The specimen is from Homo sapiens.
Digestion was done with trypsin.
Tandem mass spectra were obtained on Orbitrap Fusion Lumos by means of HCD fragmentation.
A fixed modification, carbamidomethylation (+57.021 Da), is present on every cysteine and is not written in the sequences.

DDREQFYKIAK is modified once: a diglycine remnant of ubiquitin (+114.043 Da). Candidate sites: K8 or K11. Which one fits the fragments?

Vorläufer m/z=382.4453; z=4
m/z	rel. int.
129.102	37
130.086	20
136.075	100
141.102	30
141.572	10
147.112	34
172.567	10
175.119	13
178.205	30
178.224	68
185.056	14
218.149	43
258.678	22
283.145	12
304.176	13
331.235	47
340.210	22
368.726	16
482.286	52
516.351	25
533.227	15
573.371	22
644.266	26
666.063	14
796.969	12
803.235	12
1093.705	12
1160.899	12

Judged by y1 at 147.112, y2 at 218.149 and y3 at 331.235, the fit is to K8 and not to K11. K8 is the modified position, so the peptide reads DDREQFYK(gg)IAK.

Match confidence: 0.99
Assignments: y1-H2O at 129.10; y1-NH3 at 130.09; Imm-Y at 136.08; y1 at 147.11; y2 at 218.15; y3 at 331.24; y5++ at 368.73; y4 at 573.37; b5 at 644.27